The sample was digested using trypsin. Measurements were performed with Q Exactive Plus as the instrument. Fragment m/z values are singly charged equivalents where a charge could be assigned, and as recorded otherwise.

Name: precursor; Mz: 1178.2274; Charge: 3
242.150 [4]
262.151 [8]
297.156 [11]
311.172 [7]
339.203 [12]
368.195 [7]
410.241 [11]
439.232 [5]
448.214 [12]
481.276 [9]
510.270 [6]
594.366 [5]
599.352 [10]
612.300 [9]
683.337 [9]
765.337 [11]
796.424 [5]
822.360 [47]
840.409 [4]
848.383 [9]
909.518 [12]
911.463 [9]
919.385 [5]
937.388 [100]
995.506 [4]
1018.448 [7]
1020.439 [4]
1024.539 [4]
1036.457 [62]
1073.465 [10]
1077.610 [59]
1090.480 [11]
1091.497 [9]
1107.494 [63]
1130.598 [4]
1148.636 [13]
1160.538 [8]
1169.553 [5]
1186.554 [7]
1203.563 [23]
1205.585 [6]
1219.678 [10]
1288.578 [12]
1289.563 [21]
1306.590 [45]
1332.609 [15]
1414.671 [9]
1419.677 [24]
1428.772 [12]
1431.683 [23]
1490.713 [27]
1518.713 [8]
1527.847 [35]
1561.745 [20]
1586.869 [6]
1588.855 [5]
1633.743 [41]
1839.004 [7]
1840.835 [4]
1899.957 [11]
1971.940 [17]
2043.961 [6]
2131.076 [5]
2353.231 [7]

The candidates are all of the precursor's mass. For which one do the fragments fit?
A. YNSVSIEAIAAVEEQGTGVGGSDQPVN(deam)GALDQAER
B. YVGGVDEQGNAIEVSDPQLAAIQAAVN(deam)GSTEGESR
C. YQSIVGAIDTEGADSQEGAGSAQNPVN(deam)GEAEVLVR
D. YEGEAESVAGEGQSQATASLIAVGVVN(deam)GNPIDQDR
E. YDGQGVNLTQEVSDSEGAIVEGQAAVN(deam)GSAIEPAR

B; YVGGVDEQGNAIEVSDPQLAAIQAAVN(deam)GSTEGESR.

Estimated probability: 0.99
Assignments: int(QL) = 242.150, y2 = 262.151, int(PQL) = 339.203, int(PQLA) = 410.241, y4 = 448.214, int(PQLAA) = 481.276, int(PQLAAI) = 594.366, y7 = 765.337, y8 = 822.360, b8 = 848.383, y9-H2O = 919.385, y9 = 937.388, y10-H2O = 1018.448, y10 = 1036.457, b11-NH3 = 1073.465, b11 = 1090.480, y11 = 1107.494, y12-H2O = 1160.538, b12-NH3 = 1186.554, b12 = 1203.563, y13-H2O = 1288.578, y13-NH3 = 1289.563, y13 = 1306.590, b13 = 1332.609, b14-NH3 = 1414.671, y14 = 1419.677, b14 = 1431.683, y15 = 1490.713, b15 = 1518.713, y16 = 1561.745, b16 = 1633.743, b18-H2O = 1840.835, y19 = 1899.957, b19 = 1971.940